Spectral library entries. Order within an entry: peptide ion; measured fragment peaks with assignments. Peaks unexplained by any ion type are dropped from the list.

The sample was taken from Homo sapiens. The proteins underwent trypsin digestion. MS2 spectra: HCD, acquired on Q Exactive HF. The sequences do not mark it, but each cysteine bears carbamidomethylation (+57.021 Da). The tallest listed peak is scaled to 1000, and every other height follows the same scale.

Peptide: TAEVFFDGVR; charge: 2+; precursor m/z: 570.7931
84.045 / 334 "imm. E-H2O",
102.056 / 321 "imm. E",
120.082 / 1000 "imm. F",
145.098 / 474 "a(2)",
173.092 / 561 "b(2)",
175.120 / 782 "y(1)",
302.137 / 355 "b(3)",
331.211 / 283 "y(3)",
593.315 / 272 "y(5)",
740.376 / 492 "y(6)",
821.423 / 252 "y(7)-H2O",
839.446 / 264 "y(7)",
968.491 / 245 "y(8)"
Posterior probability: 99%

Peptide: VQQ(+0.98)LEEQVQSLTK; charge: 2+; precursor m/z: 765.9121
129.103 / 761 "y(1)-H2O",
130.087 / 205 "y(1)-NH3",
147.113 / 366 "y(1)",
200.142 / 226 "a(2)",
211.108 / 278 "b(2)-NH3",
228.136 / 1000 "b(2)",
357.179 / 448 "b(3)",
448.275 / 188 "y(4)",
522.270 / 326 "y(9)-H2O²⁺",
757.380 / 321 "prec-NH3²⁺",
932.512 / 256 "y(8)",
1061.547 / 372 "y(9)",
1174.619 / 237 "y(10)",
1303.680 / 426 "y(11)"
Posterior probability: 99%